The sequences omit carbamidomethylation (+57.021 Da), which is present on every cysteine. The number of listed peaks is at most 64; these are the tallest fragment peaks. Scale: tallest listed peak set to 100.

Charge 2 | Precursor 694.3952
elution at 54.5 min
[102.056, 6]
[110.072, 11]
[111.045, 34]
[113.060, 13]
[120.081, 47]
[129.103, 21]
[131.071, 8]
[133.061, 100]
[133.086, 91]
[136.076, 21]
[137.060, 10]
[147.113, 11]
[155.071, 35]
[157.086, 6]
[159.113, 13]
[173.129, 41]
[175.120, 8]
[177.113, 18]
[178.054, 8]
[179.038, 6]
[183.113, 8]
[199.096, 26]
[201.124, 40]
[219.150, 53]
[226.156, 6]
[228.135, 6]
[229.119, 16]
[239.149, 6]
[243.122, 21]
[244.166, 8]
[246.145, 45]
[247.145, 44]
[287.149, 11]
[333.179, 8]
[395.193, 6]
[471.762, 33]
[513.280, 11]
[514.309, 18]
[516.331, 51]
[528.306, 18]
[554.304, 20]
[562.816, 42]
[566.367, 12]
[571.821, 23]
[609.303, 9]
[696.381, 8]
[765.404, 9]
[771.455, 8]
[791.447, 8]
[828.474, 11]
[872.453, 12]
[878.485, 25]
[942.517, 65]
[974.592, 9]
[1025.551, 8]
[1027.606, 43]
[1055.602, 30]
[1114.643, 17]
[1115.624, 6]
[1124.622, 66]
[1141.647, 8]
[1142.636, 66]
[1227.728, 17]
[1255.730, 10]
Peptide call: VFLRPGTGNISIN
ID confidence: high, 99%
Mods: none; Monoisotopic mass: 1386.7619 Da; Matched intensity: 62%; Bonds covered: 8 of 12; Order not shown by the fragments: V1-F2, L3-R4, P5-T7
Fragment annotation: 133.061 y1, 246.145 y2, 333.179 y3, 872.453 y9, 247.145 b2, 516.331 b4, 771.455 b7, 828.474 b8, 942.517 b9, 471.762 b9++, 1055.602 b10, 528.306 b10++, 1142.636 b11, 571.821 b11++, 1255.730 b12, 228.135 y2-H2O, 229.119 y2-NH3, 1124.622 b11-H2O, 562.816 b11-H2O++, 219.150 a2, 1027.606 a10, 1114.643 a11, 1227.728 a12, 173.129 int. IS-CO, 183.113 int. IS-H2O, 201.124 int. IS, 120.081 imm(F)

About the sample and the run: Digestion enzyme: trypsin. These are HCD spectra acquired on Q Exactive.